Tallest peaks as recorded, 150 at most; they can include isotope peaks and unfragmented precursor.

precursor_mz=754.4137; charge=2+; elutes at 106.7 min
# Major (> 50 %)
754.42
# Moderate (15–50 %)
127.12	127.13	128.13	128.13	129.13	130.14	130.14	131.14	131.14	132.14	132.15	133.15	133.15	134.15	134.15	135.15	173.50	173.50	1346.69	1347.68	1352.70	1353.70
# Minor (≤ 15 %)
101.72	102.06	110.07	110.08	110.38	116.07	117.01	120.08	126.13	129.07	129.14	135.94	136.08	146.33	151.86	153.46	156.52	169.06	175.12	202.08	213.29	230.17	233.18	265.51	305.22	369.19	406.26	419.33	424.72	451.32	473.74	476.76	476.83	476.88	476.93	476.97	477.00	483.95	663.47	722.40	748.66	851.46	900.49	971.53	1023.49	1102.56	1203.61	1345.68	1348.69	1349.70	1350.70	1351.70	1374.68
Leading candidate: [TMTpro]-TMATAAASIGGPR
Reliability: strong
Runners-up: nothing close
PTMs: a TMTpro tag on the N-terminus; Elemental formula: C57[13C]7H111N17[15N]2O20S; Share of listed intensity explained: 59%; Backbone bonds with an ion: 5 of 12; From protein: Proton-transporting V-type ATPase complex assembly regulator TMEM9 (Tmem9, Q9CR23); Species: Mus musculus; Measured neutral mass: 1506.813 Da
What each peak is: 126.13 = reporter | 127.12 = reporter | 127.13 = reporter | 128.13 = reporter | 128.13 = reporter | 129.13 = reporter | 129.14 = reporter | 130.14 = reporter | 130.14 = reporter | 131.14 = reporter | 131.14 = reporter | 132.14 = reporter | 132.15 = reporter | 133.15 = reporter | 133.15 = reporter | 134.15 = reporter | 134.15 = reporter | 135.15 = reporter | 175.12 = y1 | 305.22 = whole tag | 369.19 = y4-17 | 406.26 = b1 | 754.42 = parent^2 | 851.46 = b6 | 900.49 = y10 | 971.53 = y11 | 1102.56 = y12

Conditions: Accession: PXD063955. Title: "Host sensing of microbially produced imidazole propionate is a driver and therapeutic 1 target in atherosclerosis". Origin (species): Mus musculus. Protease for the digest: trypsin. The peptide ions were fragmented by HCD; the mass spectrometer was Orbitrap Fusion.